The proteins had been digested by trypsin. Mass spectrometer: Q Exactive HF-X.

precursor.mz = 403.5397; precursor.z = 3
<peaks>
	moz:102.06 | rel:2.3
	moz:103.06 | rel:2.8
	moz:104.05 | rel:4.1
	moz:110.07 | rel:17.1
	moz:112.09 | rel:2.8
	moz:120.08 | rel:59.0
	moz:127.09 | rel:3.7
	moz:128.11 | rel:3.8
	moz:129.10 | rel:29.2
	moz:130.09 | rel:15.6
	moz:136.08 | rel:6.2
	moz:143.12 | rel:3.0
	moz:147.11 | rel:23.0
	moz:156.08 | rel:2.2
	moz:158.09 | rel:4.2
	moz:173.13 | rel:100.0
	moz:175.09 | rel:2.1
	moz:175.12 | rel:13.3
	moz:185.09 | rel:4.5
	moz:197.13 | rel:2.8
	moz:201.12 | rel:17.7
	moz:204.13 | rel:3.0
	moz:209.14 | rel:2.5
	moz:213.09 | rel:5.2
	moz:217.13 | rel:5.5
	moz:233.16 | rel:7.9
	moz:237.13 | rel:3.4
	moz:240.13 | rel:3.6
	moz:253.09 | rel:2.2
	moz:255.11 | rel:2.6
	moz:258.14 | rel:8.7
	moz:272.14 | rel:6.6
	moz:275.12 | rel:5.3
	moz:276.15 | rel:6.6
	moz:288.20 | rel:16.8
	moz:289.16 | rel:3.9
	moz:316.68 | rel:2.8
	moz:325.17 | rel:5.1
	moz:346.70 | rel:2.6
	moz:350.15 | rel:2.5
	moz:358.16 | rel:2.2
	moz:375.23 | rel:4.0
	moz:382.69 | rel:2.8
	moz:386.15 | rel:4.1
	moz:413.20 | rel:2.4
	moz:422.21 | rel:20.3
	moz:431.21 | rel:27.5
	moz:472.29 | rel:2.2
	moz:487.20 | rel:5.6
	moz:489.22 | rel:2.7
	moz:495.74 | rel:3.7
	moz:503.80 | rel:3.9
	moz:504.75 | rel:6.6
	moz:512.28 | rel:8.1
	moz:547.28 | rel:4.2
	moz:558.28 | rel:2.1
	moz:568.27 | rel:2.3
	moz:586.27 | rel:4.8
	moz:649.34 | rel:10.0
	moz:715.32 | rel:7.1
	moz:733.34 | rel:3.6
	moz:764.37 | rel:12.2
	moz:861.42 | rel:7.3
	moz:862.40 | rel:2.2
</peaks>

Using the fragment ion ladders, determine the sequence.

The 3+ precursor at m/z 403.5397 corresponds to a neutral mass of 1207.597 Da.

In the y series, reading runs from the C-terminus and begins at water plus a proton (19.018):
y1 147.11: +128.09 = K
y2 276.15: +129.04 = E
y3 375.23: +99.08 = V
y4 512.28: +137.05 = H
y5 649.34: +137.06 = H
y6 764.37: +115.03 = D
y7 861.42: +97.05 = P
Step from the last y ion to MH+: 347.18 = an unresolved gap

These singly charged ions give only part of the sequence: [347.18 Da]PDHHVEK.

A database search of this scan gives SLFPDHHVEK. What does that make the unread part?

347.18 = SLF (calculated 347.185)
The whole peptide comes to 1207.599 Da, against 1207.597 measured.

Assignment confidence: very strong
Assigned peaks: 147.11 [y1], 276.15 [y2], 375.23 [y3], 512.28 [y4], 649.34 [y5], 325.17 [y5 2+], 764.37 [y6], 382.69 [y6 2+], 861.42 [y7], 431.21 [y7 2+], 504.75 [y8 2+], 201.12 [b2], 129.10 [y1-H2O], 130.09 [y1-NH3], 258.14 [y2-H2O], 422.21 [y7-H2O 2+], 495.74 [y8-H2O 2+], 173.13 [a2], 185.09 [int PD-CO], 209.14 [int HV-CO], 213.09 [int PD], 237.13 [int HV], 253.09 [int DH], 275.12 [int HH], 350.15 [int PDH], 487.20 [int PDHH], 489.22 [int DHHV], 586.27 [int PDHHV], 715.32 [int PDHHVE], 102.06 [imm E], 110.07 [imm H], 120.08 [imm F]